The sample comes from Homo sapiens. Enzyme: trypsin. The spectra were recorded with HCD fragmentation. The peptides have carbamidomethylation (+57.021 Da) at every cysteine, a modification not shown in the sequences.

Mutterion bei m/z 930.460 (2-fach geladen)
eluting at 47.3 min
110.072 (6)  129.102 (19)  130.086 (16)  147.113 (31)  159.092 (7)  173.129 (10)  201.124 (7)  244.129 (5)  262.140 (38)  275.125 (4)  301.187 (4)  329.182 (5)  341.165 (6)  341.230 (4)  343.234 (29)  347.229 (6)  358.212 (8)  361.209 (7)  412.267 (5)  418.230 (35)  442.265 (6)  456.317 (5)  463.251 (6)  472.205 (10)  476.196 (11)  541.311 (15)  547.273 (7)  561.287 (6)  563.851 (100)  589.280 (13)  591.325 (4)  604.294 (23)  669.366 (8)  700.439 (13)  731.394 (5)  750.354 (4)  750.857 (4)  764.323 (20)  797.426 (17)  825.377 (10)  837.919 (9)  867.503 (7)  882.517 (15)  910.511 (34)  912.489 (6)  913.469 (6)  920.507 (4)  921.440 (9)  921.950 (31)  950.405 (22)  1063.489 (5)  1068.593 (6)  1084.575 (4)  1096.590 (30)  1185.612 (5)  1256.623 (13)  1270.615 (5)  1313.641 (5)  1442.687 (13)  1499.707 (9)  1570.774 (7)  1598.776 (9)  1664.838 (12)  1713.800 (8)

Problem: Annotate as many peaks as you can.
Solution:
147.113 y1
262.140 y2
361.209 y3
418.230 y4
547.273 y5
604.294 y6
764.323 y7
950.405 y8
1063.489 y9
341.230 b3
412.267 b4
541.311 b5
669.366 b7
797.426 b8
910.511 b9
1096.590 b10
1256.623 b11
1313.641 b12
1442.687 b13
1499.707 b14
750.354 b14^2
1598.776 b15
1713.800 b16
129.102 y1-H2O
130.086 y1-NH3
244.129 y2-H2O
882.517 a9
1068.593 a10
1570.774 a15
921.950 precursor-NH3^2
159.092 imm. W
750.857 b14^2+i

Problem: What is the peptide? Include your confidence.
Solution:
#1 RALAEGAQIWCGEGVDK	firm